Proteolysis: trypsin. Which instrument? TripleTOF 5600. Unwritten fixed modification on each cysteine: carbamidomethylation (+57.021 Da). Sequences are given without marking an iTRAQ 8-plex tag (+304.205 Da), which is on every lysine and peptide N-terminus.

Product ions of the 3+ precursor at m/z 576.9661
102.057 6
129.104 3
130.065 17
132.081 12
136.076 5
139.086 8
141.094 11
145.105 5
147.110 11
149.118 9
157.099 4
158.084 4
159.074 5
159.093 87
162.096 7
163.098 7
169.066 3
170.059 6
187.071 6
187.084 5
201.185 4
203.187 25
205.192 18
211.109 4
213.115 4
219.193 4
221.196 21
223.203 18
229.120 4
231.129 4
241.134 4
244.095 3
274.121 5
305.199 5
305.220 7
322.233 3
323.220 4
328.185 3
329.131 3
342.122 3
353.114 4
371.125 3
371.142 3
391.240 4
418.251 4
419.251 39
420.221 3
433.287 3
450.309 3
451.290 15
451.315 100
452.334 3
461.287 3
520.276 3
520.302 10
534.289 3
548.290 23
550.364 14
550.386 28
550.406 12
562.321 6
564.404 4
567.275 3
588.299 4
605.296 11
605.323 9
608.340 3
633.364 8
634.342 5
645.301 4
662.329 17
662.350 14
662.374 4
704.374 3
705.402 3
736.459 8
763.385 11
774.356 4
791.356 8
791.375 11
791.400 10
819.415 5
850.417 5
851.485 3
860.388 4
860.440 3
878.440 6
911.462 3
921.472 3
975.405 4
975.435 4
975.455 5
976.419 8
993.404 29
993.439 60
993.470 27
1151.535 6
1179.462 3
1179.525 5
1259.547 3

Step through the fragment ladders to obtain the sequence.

The neutral mass of the precursor (m/z 576.9661, 3+) is 1727.876 Da.

Start at 19.018 (water plus a proton) and follow the y series from the C-terminus:
y1 451.315: +432.297 = K(+304.21)
y2 550.386: +99.071 = V
y3 736.459: +186.073 = W
y4 851.485: +115.026 = D
End of the y ladder to MH+: 877.40 = unidentified residues

In the b series, reading runs from the N-terminus and begins at a proton (1.007):
b1 419.251: +418.244 = N with the terminal +304.21
b2 548.290: +129.039 = E
b3 605.323: +57.033 = G
b4 662.350: +57.027 = G
b5 791.375: +129.025 = E
b7 993.439: +202.064 = tentatively A + M, or D + S, order unknown
b8 1179.525: +186.086 = W
What remains between the final b ion and the whole peptide (MH+, less water)? 531.35 = unidentified residues

Given the precursor mass, the b ion at 791.375 and the y ion at 851.485 break bonds that are 87.03 apart: S

The matched peptide is NEGGESDWVK, calculated mass 1727.894 Da.

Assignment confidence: near certain
Annotation: internal-EG-CO = 159.074; imm. W = 159.093; internal-EG = 187.071; b1 = 419.251; y1 = 451.315; a2 = 520.302; y6(2+) = 534.289; b2 = 548.290; y2 = 550.386; b3-NH3 = 588.299; b3 = 605.323; a4 = 634.342; b4-NH3 = 645.301; b4 = 662.350; y3 = 736.459; a5 = 763.385; b5-NH3 = 774.356; b5 = 791.375; y4 = 851.485; b6-H2O = 860.388; b7-H2O = 975.435; b7-NH3 = 976.419; b7 = 993.439; b8 = 1179.525